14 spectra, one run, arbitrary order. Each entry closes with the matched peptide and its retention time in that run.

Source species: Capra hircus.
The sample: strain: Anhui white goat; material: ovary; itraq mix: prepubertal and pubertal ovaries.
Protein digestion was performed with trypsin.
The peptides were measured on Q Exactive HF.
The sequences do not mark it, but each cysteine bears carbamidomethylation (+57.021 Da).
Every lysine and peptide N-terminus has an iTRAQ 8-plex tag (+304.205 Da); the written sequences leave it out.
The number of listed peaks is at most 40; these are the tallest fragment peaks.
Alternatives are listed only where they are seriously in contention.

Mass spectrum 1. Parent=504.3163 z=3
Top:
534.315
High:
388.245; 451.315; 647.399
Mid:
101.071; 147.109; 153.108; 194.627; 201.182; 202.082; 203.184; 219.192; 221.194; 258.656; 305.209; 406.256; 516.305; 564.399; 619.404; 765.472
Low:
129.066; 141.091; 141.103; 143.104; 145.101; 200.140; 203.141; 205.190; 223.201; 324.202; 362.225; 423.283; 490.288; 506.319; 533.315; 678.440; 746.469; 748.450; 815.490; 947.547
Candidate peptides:
* TQLVSNLK (0.99)
Fragment ions: 101.071 (imm Q); 202.082 (internal SN); 305.209 (whole tag); 406.256 (b1); 451.315 (y1); 506.319 (a2); 516.305 (b2-H2O); 534.315 (b2); 564.399 (y2); 619.404 (a3); 647.399 (b3); 678.440 (y3); 746.469 (b4); 748.450 (y4-NH3); 765.472 (y4); 815.490 (b5-H2O); 947.547 (b6)
Retention time: 39.4 min

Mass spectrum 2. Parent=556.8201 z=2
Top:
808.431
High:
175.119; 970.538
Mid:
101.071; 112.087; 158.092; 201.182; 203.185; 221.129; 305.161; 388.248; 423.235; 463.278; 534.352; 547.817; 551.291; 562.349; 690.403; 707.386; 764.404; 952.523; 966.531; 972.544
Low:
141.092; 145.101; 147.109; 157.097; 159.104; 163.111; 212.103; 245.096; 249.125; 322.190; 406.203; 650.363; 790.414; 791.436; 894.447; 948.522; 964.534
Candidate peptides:
* TGVQTFR (0.99)
Fragment ions: 101.071 (imm Q); 112.087 (imm R-NH3); 158.092 (y1-NH3); 175.119 (y1); 305.161 (y2-NH3); 322.190 (y2); 406.203 (y3-NH3); 423.235 (y3); 463.278 (b2); 534.352 (a3); 547.817 (precursor-H2O++); 551.291 (y4); 562.349 (b3); 650.363 (y5); 690.403 (b4); 707.386 (y6)
Retention time: 26.9 min

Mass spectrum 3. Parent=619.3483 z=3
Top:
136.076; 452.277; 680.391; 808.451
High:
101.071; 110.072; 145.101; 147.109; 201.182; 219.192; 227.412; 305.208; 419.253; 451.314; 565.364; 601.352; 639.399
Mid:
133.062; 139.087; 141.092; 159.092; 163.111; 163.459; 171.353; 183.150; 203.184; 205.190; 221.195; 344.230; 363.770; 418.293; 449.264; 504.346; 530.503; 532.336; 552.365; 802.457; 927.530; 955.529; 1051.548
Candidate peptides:
* FIDQFVYSTK (0.99)
Fragment ions: 101.071 (imm Q); 136.076 (imm Y); 451.314 (y1); 452.277 (b1); 552.365 (y2); 565.364 (b2); 639.399 (y3); 680.391 (b3); 802.457 (y4); 808.451 (b4); 955.529 (b5)
Retention time: 52.7 min

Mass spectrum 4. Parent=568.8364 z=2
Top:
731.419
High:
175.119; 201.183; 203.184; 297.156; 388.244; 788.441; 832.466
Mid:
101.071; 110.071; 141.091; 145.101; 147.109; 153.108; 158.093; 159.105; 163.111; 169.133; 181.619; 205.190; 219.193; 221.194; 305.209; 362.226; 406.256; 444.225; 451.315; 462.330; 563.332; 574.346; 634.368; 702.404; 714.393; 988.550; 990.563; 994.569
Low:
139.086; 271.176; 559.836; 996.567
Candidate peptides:
* TPAQFIR (0.99)
Fragment ions: 101.071 (imm Q); 158.093 (y1-NH3); 175.119 (y1); 271.176 (y2-NH3); 297.156 (internal PAQ); 406.256 (b1); 444.225 (internal PAQF); 559.836 (precursor-H2O++); 563.332 (y4); 574.346 (b3); 634.368 (y5); 702.404 (b4); 714.393 (y6-NH3); 731.419 (y6); 832.466 (b5-NH3)
Retention time: 35.3 min

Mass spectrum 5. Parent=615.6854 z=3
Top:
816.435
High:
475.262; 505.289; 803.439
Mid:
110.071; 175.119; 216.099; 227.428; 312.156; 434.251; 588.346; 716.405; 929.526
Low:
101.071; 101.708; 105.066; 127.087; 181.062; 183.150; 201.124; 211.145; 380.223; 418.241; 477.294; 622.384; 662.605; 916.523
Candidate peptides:
* EAPVDLLSQIGGSVR (0.99)
Fragment ions: 101.071 (imm Q); 175.119 (y1); 201.124 (internal LS); 216.099 (internal SQ); 312.156 (internal PVD); 418.241 (y4); 434.251 (b1); 475.262 (y5); 477.294 (a2); 505.289 (b2); 588.346 (y6); 716.405 (y7); 803.439 (y8); 816.435 (b5); 916.523 (y9); 929.526 (b6)
Retention time: 53.8 min

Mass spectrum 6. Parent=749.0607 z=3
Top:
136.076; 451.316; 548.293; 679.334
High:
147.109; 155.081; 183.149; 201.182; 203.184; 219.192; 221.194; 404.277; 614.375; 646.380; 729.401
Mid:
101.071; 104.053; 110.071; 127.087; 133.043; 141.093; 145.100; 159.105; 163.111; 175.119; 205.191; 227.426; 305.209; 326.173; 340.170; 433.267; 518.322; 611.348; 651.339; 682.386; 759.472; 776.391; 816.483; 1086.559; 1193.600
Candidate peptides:
* QDMPPVGGYGPIDYK (0.99)
Fragment ions: 101.071 (imm Q); 104.053 (imm M); 127.087 (internal GP-CO); 136.076 (imm Y); 155.081 (internal GP); 305.209 (whole tag); 433.267 (b1); 451.316 (y1); 548.293 (b2); 614.375 (y2); 651.339 (a3); 679.334 (b3); 729.401 (y3); 776.391 (b4); 1086.559 (b8)
Retention time: 43.3 min

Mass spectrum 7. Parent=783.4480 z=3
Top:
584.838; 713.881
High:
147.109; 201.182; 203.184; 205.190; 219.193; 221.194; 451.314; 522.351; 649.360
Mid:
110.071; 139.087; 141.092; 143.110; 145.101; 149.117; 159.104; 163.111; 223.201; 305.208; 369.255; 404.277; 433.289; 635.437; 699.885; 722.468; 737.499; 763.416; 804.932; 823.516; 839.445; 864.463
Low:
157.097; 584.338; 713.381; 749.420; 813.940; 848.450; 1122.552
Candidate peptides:
* KQSTDEEVTSLAK (0.99)
Fragment ions: 305.208 (whole tag); 369.255 (b1++); 433.289 (b2++); 451.314 (y1); 522.351 (y2); 584.838 (b5++); 635.437 (y3); 649.360 (b6++); 713.881 (b7++); 722.468 (y4); 737.499 (b1); 763.416 (b8++); 804.932 (b9-H2O++); 813.940 (b9++); 823.516 (y5); 848.450 (b10-H2O++)
Retention time: 31.2 min

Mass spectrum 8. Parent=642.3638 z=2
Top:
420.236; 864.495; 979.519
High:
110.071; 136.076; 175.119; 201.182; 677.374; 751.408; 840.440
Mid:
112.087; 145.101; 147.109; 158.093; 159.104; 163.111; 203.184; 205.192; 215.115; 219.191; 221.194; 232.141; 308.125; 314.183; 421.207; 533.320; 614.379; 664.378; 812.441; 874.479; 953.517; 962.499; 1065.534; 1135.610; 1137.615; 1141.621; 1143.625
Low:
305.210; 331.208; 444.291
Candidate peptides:
* DISGYLVGR (0.99)
Fragment ions: 112.087 (imm R-NH3); 136.076 (imm Y); 158.093 (y1-NH3); 175.119 (y1); 215.115 (y2-NH3); 232.141 (y2); 305.210 (whole tag); 308.125 (internal SGY); 314.183 (y3-NH3); 331.208 (y3); 420.236 (b1); 421.207 (internal ISGY); 444.291 (y4); 533.320 (b2); 664.378 (y6); 677.374 (b4); 751.408 (y7); 812.441 (a5); 840.440 (b5); 864.495 (y8); 953.517 (b6)
Retention time: 40.4 min

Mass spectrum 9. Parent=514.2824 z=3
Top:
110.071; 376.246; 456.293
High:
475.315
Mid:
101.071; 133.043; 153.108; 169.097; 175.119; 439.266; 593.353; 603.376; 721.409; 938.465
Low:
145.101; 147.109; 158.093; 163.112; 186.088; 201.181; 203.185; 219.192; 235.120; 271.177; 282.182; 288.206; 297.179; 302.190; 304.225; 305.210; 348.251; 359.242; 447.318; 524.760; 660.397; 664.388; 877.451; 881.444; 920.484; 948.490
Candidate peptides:
* AVQGCGAHPAIR (0.99)
Fragment ions: 101.071 (imm Q); 110.071 (imm H); 133.043 (imm C(cam)); 158.093 (y1-NH3); 169.097 (internal PA); 175.119 (y1); 186.088 (internal QG); 235.120 (internal HP); 271.177 (y2-NH3); 282.182 (internal PAI); 288.206 (y2); 297.179 (y5++); 348.251 (a1); 359.242 (y3); 376.246 (b1); 439.266 (y4-NH3); 447.318 (a2); 456.293 (y4); 475.315 (b2); 593.353 (y5); 603.376 (b3); 660.397 (b4); 664.388 (y6); 721.409 (y7); 877.451 (b6); 881.444 (y8); 938.465 (y9); 948.490 (b7)
Retention time: 22.7 min

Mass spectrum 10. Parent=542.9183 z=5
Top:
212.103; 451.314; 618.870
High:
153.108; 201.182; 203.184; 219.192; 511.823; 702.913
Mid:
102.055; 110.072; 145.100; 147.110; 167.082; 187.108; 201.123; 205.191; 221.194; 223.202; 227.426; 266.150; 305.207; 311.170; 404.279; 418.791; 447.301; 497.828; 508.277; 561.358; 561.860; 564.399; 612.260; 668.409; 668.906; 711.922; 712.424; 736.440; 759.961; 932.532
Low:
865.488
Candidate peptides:
* VKGEVDVSLPNVEGDLK (0.99)
Fragment ions: 102.055 (imm E); 187.108 (internal VS); 201.123 (internal SL); 212.103 (internal PN); 311.170 (internal PNV); 404.279 (b1); 418.791 (b2++); 447.301 (b3++); 451.314 (y1); 511.823 (b4++); 561.358 (b5++); 561.860 (b5++ iso1); 564.399 (y2); 612.260 (internal PNVEGD); 618.870 (b6++); 668.409 (b7++); 668.906 (b7++ iso1); 702.913 (b8-H2O++); 711.922 (b8++); 712.424 (b8++ iso1); 736.440 (y4); 865.488 (y5)
Retention time: 45.5 min

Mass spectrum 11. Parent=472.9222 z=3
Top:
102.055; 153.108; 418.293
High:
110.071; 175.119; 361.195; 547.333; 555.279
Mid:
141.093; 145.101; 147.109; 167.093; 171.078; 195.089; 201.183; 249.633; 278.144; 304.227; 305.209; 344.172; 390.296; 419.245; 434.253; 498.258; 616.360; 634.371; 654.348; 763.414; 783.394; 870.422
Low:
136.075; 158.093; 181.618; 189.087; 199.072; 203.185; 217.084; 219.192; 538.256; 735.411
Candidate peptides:
* LESEVGHWR (0.99)
Fragment ions: 102.055 (imm E); 110.071 (imm H); 158.093 (y1-NH3); 167.093 (internal GH-CO); 175.119 (y1); 189.087 (internal ES-CO); 195.089 (internal GH); 199.072 (internal ES-H2O); 217.084 (internal ES); 249.633 (y3++); 278.144 (y4++); 344.172 (y2-NH3); 361.195 (y2); 390.296 (a1); 418.293 (b1); 498.258 (y3); 538.256 (y4-NH3); 547.333 (b2); 555.279 (y4); 616.360 (b3-H2O); 634.371 (b3); 654.348 (y5); 763.414 (b4); 783.394 (y6); 870.422 (y7)
Retention time: 36.0 min

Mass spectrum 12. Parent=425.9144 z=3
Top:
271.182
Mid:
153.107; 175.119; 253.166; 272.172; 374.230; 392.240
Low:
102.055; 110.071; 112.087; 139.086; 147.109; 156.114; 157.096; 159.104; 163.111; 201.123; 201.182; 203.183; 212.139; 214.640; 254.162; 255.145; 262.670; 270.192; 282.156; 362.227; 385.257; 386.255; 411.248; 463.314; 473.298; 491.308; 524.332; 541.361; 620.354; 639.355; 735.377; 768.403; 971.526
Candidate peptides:
* SVEDIRPR (0.99)
Fragment ions: 102.055 (imm E); 112.087 (imm R-NH3); 175.119 (y1); 214.640 (y3++); 254.162 (y2-H2O); 255.145 (y2-NH3); 262.670 (y4-NH3++); 270.192 (internal IR); 271.182 (y4++); 272.172 (y2); 392.240 (b1); 411.248 (y3-NH3); 463.314 (a2); 473.298 (b2-H2O); 491.308 (b2); 524.332 (y4-NH3); 541.361 (y4); 620.354 (b3); 639.355 (y5-NH3); 735.377 (b4); 768.403 (y6-NH3)
Retention time: 25.9 min

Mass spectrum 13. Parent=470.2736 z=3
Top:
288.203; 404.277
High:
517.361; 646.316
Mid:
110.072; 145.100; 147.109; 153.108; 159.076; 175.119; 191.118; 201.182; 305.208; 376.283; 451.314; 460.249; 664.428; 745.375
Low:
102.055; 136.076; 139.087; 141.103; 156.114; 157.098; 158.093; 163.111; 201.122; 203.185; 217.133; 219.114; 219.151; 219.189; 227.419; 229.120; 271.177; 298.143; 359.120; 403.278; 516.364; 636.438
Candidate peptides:
* VLFVGEGDIR (0.99)
Fragment ions: 102.055 (imm E); 157.098 (internal VG); 158.093 (y1-NH3); 175.119 (y1); 271.177 (y2-NH3); 288.203 (y2); 305.208 (whole tag); 359.120 (internal GEGD); 376.283 (a1); 404.277 (b1); 460.249 (y4); 517.361 (b2); 636.438 (a3); 646.316 (y6); 664.428 (b3); 745.375 (y7)
Retention time: 47.1 min

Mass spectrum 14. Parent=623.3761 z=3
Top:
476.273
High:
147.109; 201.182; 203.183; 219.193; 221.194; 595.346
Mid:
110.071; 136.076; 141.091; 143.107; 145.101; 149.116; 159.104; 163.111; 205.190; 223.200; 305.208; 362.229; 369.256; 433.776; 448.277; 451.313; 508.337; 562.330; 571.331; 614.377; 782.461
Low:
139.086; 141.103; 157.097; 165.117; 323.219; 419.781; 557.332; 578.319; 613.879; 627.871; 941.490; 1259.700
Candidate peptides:
* KETSSLYK (0.99)
Fragment ions: 136.076 (imm Y); 305.208 (whole tag); 369.256 (b1++); 433.776 (b2++); 451.313 (y1); 562.330 (b5-H2O++); 571.331 (b5++); 614.377 (y2); 627.871 (b6++)
Retention time: 27.7 min